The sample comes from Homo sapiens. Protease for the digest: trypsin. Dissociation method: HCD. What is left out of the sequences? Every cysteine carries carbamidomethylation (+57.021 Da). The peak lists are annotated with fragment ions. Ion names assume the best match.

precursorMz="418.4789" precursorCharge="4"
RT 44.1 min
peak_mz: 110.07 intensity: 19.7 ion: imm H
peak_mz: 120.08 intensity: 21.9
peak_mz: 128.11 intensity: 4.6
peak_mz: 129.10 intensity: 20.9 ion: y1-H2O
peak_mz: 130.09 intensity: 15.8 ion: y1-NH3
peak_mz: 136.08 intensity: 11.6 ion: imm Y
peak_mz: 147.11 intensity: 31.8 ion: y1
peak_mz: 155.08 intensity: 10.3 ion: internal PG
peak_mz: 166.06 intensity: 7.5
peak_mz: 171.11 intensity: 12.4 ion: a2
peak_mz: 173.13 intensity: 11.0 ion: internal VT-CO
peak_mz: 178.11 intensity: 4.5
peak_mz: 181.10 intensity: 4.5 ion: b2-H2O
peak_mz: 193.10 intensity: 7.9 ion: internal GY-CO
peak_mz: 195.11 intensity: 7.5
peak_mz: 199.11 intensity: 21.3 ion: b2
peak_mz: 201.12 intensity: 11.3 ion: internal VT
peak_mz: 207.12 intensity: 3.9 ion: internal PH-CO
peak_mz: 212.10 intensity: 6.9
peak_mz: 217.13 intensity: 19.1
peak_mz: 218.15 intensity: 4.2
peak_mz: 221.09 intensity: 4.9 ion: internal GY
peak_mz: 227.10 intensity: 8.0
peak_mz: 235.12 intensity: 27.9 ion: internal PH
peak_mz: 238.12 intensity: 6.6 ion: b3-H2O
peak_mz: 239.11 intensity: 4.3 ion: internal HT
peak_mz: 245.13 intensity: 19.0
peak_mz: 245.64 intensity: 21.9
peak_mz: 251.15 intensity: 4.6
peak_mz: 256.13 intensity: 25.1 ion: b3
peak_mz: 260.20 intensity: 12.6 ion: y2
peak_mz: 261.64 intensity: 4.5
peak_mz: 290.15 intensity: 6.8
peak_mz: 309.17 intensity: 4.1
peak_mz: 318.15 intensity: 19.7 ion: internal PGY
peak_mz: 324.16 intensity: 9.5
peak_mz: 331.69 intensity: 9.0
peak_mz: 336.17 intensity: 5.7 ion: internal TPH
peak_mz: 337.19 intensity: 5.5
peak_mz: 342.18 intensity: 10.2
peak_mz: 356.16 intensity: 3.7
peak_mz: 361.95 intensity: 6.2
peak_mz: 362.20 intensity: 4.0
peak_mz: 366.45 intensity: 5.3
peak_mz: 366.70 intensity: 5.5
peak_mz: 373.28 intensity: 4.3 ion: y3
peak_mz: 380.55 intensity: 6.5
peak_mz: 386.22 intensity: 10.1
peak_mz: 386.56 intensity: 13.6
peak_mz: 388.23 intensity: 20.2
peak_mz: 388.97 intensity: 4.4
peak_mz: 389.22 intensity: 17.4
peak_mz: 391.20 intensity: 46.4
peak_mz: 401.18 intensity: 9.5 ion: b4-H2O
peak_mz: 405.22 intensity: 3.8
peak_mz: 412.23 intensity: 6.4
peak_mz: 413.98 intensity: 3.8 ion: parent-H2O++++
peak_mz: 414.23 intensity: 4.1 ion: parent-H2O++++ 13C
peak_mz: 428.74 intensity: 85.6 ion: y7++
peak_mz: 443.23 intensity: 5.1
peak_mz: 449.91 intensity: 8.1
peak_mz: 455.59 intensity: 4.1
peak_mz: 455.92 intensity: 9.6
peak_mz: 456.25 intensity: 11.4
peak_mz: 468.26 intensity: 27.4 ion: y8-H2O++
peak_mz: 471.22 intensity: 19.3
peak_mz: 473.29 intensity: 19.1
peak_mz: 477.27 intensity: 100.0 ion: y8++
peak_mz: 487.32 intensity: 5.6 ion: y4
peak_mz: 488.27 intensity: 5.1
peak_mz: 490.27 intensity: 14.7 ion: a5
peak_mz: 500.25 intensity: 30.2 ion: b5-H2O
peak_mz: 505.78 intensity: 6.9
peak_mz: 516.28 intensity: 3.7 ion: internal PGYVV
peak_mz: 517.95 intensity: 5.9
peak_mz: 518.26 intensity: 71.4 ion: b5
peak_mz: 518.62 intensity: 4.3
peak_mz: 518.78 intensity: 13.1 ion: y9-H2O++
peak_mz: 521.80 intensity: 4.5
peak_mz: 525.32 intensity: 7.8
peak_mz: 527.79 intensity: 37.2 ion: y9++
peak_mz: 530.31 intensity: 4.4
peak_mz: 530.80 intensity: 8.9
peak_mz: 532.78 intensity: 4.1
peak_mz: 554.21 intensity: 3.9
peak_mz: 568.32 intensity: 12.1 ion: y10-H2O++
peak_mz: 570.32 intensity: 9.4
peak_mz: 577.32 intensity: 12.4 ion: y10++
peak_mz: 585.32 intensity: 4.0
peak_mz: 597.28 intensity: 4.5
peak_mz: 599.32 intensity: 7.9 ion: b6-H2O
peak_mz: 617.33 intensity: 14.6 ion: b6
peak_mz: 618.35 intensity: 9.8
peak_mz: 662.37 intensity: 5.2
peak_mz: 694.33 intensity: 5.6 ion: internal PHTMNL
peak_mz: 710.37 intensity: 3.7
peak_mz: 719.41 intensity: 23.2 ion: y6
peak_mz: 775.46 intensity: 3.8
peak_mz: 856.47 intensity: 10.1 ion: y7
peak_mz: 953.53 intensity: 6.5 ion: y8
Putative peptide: TPGYVVTPHTMNLLK
Est. probability: 0.99
Molecular formula: C76H123N19O21S
Matched intensity: 61%
Protein match: Glutamine--tRNA ligase (QARS1, P47897)
Organism: Homo sapiens
Observed mass: 1669.886 Da